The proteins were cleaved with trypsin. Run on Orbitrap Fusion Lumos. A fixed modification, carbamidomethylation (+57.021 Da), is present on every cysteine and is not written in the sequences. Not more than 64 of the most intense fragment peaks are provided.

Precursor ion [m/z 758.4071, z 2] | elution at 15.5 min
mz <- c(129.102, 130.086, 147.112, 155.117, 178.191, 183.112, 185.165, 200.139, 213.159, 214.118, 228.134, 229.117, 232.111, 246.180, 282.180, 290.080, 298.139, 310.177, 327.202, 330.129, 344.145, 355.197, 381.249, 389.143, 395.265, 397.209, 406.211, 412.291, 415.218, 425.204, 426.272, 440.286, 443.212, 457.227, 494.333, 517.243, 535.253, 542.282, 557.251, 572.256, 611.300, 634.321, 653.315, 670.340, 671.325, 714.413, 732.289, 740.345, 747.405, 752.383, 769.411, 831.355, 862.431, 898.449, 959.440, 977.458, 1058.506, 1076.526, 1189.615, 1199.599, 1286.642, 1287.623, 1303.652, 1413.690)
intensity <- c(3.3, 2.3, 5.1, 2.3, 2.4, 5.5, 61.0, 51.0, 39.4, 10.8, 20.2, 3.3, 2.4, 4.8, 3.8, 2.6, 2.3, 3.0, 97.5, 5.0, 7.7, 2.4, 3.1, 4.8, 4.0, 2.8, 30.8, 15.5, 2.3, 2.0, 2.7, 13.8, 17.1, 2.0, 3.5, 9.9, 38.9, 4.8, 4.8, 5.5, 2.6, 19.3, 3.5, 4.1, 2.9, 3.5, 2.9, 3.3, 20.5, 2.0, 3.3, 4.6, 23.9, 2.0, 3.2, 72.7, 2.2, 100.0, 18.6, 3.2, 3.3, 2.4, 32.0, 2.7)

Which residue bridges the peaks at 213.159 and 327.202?
The two peaks differ by 114.043; this matches asparagine (N), residue mass 114.043.

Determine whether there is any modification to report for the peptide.
No.

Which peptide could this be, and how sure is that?
LVNIVDDLVECVK [99%]

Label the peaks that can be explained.
147.11 (y1 +K), 246.18 (y2 +V), 406.21 (y3 +C), 535.25 (y4 +E), 634.32 (y5 +V), 747.41 (y6 +L), 862.43 (y7 +D), 977.46 (y8 +D), 1076.53 (y9 +V), 1189.62 (y10 +I), 1303.65 (y11 +N), 213.16 (b2 +LV), 327.20 (b3 +N), 440.29 (b4 +I), 769.41 (b7 +VDD), 129.10 (y1-H2O), 130.09 (y1-NH3), 517.24 (y4-H2O), 959.44 (y8-H2O), 310.18 (b3-NH3), 752.38 (b7-NH3), 185.17 (a2), 412.29 (a4), 200.14 (internal NI-CO), 214.12 (internal VN), 228.13 (internal NI), 229.12 (internal DL), 290.08 (internal EC), 330.13 (internal VDD), 344.15 (internal DDL), 426.27 (internal VNIV), 443.21 (internal IVDD), 457.23 (internal DLVE)